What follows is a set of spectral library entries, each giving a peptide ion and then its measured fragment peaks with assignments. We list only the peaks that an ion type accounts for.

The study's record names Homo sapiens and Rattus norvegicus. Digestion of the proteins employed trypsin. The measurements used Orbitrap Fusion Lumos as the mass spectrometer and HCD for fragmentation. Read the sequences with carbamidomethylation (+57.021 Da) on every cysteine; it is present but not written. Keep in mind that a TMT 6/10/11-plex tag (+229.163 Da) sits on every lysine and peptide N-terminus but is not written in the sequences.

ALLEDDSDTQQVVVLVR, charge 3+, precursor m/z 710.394
moz=101.072; ab=19; id=imm Q
moz=102.056; ab=11; id=imm E
moz=158.093; ab=9; id=y1-NH3
moz=171.150; ab=11; id=int(VV-CO)
moz=175.120; ab=62; id=y1
moz=185.057; ab=8; id=int(DS-H2O)
moz=185.166; ab=12; id=int(VL-CO)
moz=189.088; ab=6; id=int(DT-CO)
moz=199.073; ab=10; id=int(DT-H2O)
moz=199.145; ab=22; id=int(VV)
moz=200.141; ab=9; id=int(QV-CO)
moz=203.067; ab=10; id=int(DS)
moz=212.105; ab=7; id=int(TQ-H2O)
moz=213.161; ab=16; id=int(VL)
moz=217.083; ab=8; id=int(DT)
moz=228.136; ab=9; id=int(QV)
moz=230.115; ab=13; id=int(TQ)
moz=230.172; ab=100; id=whole tag
moz=231.063; ab=9; id=int(DD)
moz=257.126; ab=12; id=int(QQ)
moz=257.162; ab=15; id=y2-NH3
moz=273.214; ab=13; id=a1
moz=274.189; ab=22; id=y2
moz=298.214; ab=10; id=int(VVV)
moz=301.209; ab=39; id=b1
moz=312.231; ab=9; id=int(VVL)
moz=327.204; ab=10; id=int(QVV)
moz=370.247; ab=13; id=y3-NH3
moz=386.299; ab=12; id=a2
moz=387.274; ab=35; id=y3
moz=414.294; ab=81; id=b2
moz=426.274; ab=6; id=int(QVVV)
moz=469.317; ab=5; id=y4-NH3
moz=486.343; ab=40; id=y4
moz=499.383; ab=11; id=a3
moz=527.379; ab=79; id=b3
moz=585.412; ab=80; id=y5
moz=628.427; ab=6; id=a4
moz=656.422; ab=56; id=b4
moz=684.481; ab=61; id=y6
moz=771.450; ab=51; id=b5
moz=795.513; ab=10; id=y7-NH3
moz=812.539; ab=44; id=y7
moz=868.467; ab=6; id=b6-H2O
moz=886.477; ab=61; id=b6
moz=923.573; ab=17; id=y8-NH3
moz=940.598; ab=17; id=y8
moz=973.510; ab=19; id=b7
moz=1041.646; ab=9; id=y9
moz=1070.527; ab=8; id=b8-H2O
moz=1088.537; ab=46; id=b8
moz=1171.573; ab=7; id=b9-H2O
moz=1189.587; ab=6; id=b9
moz=1317.643; ab=5; id=b10
Est. probability: 0.99

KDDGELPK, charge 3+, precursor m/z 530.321
moz=230.172; ab=86; id=whole tag
moz=237.170; ab=7; id=y2^2+
moz=351.734; ab=21; id=b2^2+
moz=376.279; ab=40; id=y1
moz=409.248; ab=51; id=b3^2+
moz=437.759; ab=6; id=b4^2+
moz=473.333; ab=100; id=y2
moz=502.281; ab=50; id=b5^2+
moz=524.323; ab=4; id=prec-H2O^3+
moz=558.823; ab=14; id=b6^2+
moz=586.418; ab=10; id=y3
moz=587.429; ab=3; id=b1
moz=702.460; ab=3; id=b2
moz=772.483; ab=20; id=y5
moz=817.490; ab=7; id=b3
moz=887.514; ab=6; id=y6
moz=975.560; ab=11; id=a5
moz=1002.542; ab=5; id=y7
moz=1003.554; ab=28; id=b5
moz=1088.645; ab=9; id=a6
moz=1116.640; ab=11; id=b6
Est. probability: 0.99

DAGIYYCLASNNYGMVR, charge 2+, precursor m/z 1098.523
moz=133.044; ab=9; id=imm C(cam)
moz=136.076; ab=33; id=imm Y
moz=158.093; ab=9; id=y1-NH3
moz=175.120; ab=37; id=y1
moz=189.071; ab=4; id=int(GM)
moz=202.083; ab=7; id=int(SN)
moz=221.093; ab=5; id=int(YG)
moz=229.095; ab=4; id=int(NN)
moz=230.171; ab=44; id=whole tag
moz=246.129; ab=5; id=int(CL-CO)
moz=250.119; ab=5; id=int(NY-CO)
moz=257.162; ab=8; id=y2-NH3
moz=274.123; ab=8; id=int(CL)
moz=274.189; ab=4; id=y2
moz=278.115; ab=6; id=int(NY)
moz=324.103; ab=11; id=int(YC)
moz=327.137; ab=7; id=int(YY)
moz=335.137; ab=7; id=int(NYG)
moz=345.161; ab=11; id=int(CLA)
moz=345.199; ab=65; id=b1
moz=388.242; ab=22; id=a2
moz=405.230; ab=5; id=y3
moz=416.236; ab=40; id=b2
moz=445.263; ab=14; id=a3
moz=473.258; ab=100; id=b3
moz=487.167; ab=9; id=int(YYC)
moz=558.348; ab=52; id=a4
moz=586.343; ab=58; id=b4
moz=600.252; ab=4; id=int(IYYC)
moz=608.288; ab=5; id=y5-NH3
moz=625.313; ab=7; id=y5
moz=721.416; ab=13; id=a5
moz=722.333; ab=11; id=y6-NH3
moz=739.359; ab=9; id=y6
moz=749.407; ab=46; id=b5
moz=853.400; ab=5; id=y7
moz=884.477; ab=8; id=a6
moz=912.472; ab=22; id=b6
moz=940.436; ab=8; id=y8
moz=1011.472; ab=13; id=y9
moz=1044.510; ab=14; id=a7
moz=1072.502; ab=21; id=b7
moz=1124.554; ab=6; id=y10
moz=1185.582; ab=5; id=b8
moz=1256.626; ab=7; id=b9
moz=1284.586; ab=10; id=y11
moz=1447.656; ab=8; id=y12
moz=1610.712; ab=17; id=y13
moz=1851.857; ab=6; id=y16
moz=1852.866; ab=9; id=y16 isotope
Est. probability: 0.99

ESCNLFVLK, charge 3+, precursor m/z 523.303
moz=120.082; ab=69; id=imm F
moz=133.044; ab=3; id=imm C(cam)
moz=230.172; ab=62; id=whole tag
moz=245.183; ab=3; id=y2^2+
moz=331.221; ab=4; id=a1
moz=359.215; ab=12; id=b1
moz=376.278; ab=61; id=y1
moz=418.252; ab=3; id=a2
moz=428.237; ab=4; id=b2-H2O
moz=446.248; ab=16; id=b2
moz=489.363; ab=72; id=y2
moz=578.285; ab=10; id=a3
moz=588.268; ab=2; id=b3-H2O
moz=588.432; ab=40; id=y3
moz=606.280; ab=33; id=b3
moz=692.328; ab=26; id=a4
moz=720.324; ab=100; id=b4
moz=735.502; ab=17; id=y4
moz=805.413; ab=22; id=a5
moz=833.408; ab=30; id=b5
moz=952.484; ab=3; id=a6
moz=980.478; ab=7; id=b6
Est. probability: 0.99

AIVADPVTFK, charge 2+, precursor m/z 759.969
moz=120.081; ab=8; id=imm F
moz=159.077; ab=3; id=int(AD-CO)
moz=169.135; ab=5; id=int(PV-CO)
moz=187.072; ab=3; id=int(AD)
moz=197.130; ab=5; id=int(PV)
moz=201.125; ab=7; id=int(VT)
moz=213.088; ab=5; id=int(DP)
moz=230.172; ab=100; id=whole tag
moz=273.214; ab=22; id=a1
moz=280.167; ab=3; id=int(PVT-H2O)
moz=298.178; ab=5; id=int(PVT)
moz=301.209; ab=65; id=b1
moz=376.278; ab=38; id=y1
moz=386.299; ab=20; id=a2
moz=414.294; ab=56; id=b2
moz=485.368; ab=8; id=a3
moz=513.363; ab=31; id=b3
moz=523.347; ab=20; id=y2
moz=584.401; ab=14; id=b4
moz=624.396; ab=30; id=y3
moz=699.428; ab=64; id=b5
moz=723.464; ab=6; id=y4
moz=796.478; ab=5; id=b6
moz=802.508; ab=4; id=y5-H2O
moz=820.518; ab=65; id=y5
moz=895.549; ab=5; id=b7
moz=935.546; ab=5; id=y6
moz=1006.582; ab=7; id=y7
moz=1105.653; ab=3; id=y8
Est. probability: 0.99